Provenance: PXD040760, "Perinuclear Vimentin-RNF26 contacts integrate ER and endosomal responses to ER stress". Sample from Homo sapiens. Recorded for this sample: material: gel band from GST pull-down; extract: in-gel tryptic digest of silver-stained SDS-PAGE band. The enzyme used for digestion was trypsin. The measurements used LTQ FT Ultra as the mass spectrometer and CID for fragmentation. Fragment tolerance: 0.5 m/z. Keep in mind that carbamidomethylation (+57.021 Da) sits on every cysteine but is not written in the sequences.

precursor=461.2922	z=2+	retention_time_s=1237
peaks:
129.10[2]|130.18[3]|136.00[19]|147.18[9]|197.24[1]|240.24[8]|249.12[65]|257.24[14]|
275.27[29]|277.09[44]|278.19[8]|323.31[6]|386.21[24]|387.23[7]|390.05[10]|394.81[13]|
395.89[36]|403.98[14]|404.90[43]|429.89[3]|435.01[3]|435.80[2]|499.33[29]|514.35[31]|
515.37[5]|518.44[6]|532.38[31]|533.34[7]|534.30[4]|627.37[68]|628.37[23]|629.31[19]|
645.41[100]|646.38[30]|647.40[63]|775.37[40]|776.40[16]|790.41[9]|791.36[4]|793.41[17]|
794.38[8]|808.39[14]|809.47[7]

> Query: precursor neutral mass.
920.570 Da [(m/z − 1.00728) × 2].

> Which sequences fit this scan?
{"IYIKEKK": 0.99}

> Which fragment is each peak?
129.10 (y1-H2O+) | 136.00 (Imm-Y) | 147.18 (y1+) | 249.12 (a2+) | 257.24 (y2-H2O+) | 275.27 (y2+) | 277.09 (b2+) | 323.31 (y5++) | 386.21 (y3-H2O+) | 390.05 (b3+) | 403.98 (y3+) | 404.90 (y6++) | 518.44 (b4+) | 532.38 (y4+) | 533.34 (y4+ M+1) | 645.41 (y5+) | 646.38 (y5+ M+1) | 647.40 (b5+) | 775.37 (b6+) | 776.40 (b6+ M+1) | 790.41 (y6-H2O+) | 808.39 (y6+) | 809.47 (y6+ M+1)

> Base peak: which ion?
m/z: 645.41 | Ion: y5+ | Description: the last 5 residues (IKEKK), charge 1+

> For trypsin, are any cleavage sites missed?
Yes, 2; the enzyme did not cut after K4 and K6.

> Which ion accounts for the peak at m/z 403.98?
Assignment for m/z 403.98: y3+, i.e. the last 3 residues (EKK), charge 1+.